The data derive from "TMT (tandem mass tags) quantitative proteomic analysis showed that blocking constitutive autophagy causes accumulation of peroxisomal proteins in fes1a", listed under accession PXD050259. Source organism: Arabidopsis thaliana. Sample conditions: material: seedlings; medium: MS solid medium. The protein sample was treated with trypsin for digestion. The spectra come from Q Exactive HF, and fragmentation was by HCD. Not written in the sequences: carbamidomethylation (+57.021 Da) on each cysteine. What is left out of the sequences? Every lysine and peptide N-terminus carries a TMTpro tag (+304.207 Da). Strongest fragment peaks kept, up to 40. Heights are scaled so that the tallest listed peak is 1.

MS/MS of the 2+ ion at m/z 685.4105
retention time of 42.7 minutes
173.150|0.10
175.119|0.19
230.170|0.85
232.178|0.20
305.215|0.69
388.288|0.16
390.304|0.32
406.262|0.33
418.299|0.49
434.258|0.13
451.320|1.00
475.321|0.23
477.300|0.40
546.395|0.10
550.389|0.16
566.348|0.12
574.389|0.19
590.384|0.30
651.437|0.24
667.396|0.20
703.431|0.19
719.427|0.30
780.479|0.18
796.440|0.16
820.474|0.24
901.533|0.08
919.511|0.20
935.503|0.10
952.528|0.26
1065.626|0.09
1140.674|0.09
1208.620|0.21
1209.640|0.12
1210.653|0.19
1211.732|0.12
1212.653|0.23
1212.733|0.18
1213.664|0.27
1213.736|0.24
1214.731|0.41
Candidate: IGVETDK, probability 99%
PTMs: only the fixed ones | Molecular formula: C48[13C]14H106N10[15N]4O19 | Calculated mass: 1368.8110 Da | Precursor error: -3.3 ppm | Share of listed intensity explained: 42% | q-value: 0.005 | Observed mass: 1368.806 Da
What each peak is:
| m/z | ion |
|---|---|
| 305.215 | tag ion |
| 390.304 | a1 |
| 418.299 | b1 |
| 451.320 | y1 |
| 475.321 | b2 |
| 546.395 | a3 |
| 566.348 | y2 |
| 574.389 | b3 |
| 667.396 | y3 |
| 703.431 | b4 |
| 796.440 | y4 |
| 919.511 | b6 |
| 935.503 | y6-NH3 |
| 952.528 | y6 |
Probably co-isolated: TAIETVK/2 at m/z 685.43, with b2 477.300, y2 550.389, b3 590.384, y3 651.437, b4 719.427, y4 780.479, b5 820.474